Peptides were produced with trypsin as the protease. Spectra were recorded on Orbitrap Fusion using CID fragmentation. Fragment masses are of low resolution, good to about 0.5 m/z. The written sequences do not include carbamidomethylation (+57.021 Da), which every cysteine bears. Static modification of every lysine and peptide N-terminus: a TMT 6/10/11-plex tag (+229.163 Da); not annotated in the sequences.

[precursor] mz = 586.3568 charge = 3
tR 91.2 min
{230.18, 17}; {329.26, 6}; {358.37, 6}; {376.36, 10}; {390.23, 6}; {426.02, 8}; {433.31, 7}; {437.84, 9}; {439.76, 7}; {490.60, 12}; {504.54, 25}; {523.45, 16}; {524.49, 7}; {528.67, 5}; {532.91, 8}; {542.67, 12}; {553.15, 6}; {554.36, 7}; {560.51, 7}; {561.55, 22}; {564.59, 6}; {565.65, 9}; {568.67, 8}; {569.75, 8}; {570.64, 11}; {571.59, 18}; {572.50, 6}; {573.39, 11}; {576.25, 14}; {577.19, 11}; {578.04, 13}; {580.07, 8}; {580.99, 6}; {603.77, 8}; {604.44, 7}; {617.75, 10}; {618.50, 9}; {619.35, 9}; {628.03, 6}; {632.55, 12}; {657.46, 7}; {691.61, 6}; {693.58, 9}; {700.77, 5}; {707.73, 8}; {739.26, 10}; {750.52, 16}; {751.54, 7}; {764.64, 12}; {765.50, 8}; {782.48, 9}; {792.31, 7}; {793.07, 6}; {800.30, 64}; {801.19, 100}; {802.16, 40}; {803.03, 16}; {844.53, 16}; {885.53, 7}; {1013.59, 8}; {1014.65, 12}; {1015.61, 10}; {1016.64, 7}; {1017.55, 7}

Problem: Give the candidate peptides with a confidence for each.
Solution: KQYEGGIFK
Confidence: 0.99

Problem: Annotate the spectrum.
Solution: 504.54 is b4^2 | 561.55 is b6^2 | 523.45 is y2 | 750.52 is y5 | 376.36 is y1 | 693.58 is y4 | 532.91 is b5^2 | 524.49 is y2 13C | 751.54 is y5 13C | 691.61 is b8^2

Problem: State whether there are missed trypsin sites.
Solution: Total missed: 1 (after K1).